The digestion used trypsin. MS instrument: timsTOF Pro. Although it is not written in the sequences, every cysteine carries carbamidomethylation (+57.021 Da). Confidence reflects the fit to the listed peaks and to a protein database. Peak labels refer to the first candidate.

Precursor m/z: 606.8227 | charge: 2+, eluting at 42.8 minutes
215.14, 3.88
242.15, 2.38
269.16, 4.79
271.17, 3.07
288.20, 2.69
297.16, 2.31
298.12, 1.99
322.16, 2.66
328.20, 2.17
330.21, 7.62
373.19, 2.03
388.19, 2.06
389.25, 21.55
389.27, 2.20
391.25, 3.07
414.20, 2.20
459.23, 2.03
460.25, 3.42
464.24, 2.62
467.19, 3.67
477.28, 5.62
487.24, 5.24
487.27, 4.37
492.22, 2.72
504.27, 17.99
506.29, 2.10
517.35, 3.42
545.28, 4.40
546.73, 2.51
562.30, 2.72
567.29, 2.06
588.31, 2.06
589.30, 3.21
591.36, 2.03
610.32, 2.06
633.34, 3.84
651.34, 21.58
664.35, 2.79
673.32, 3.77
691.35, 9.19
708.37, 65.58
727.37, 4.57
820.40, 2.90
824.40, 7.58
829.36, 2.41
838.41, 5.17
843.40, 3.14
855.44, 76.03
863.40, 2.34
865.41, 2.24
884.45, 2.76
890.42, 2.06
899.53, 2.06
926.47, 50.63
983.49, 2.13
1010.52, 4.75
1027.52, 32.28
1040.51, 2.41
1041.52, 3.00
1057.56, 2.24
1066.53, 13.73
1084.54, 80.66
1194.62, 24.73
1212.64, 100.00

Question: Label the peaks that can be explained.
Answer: y(3) +TLR 389.25; y(4) +D 504.27; y(5) +F 651.34; y(6) +G 708.37; y(7) +F 855.44; y(8) +A 926.47; y(9) +T 1027.52; y(10) +G 1084.54; b(6) 562.30; b(8) +FD 824.40; y(2)-NH3 271.17; y(4)-NH3 487.24; y(5)-H2O 633.34; y(7)-NH3 838.41; y(10)-H2O 1066.53; b(3)-H2O 269.16; b(5)-H2O 487.27; b(6)-NH3 545.28; b(7)-H2O 691.35; precursor 1212.64; TL internal 215.14; FGFD internal 467.19

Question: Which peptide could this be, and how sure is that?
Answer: {"KGTAFGFDTLR": 0.99}

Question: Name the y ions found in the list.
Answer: y3, y4, y5, y6, y7, y8, y9 and y10.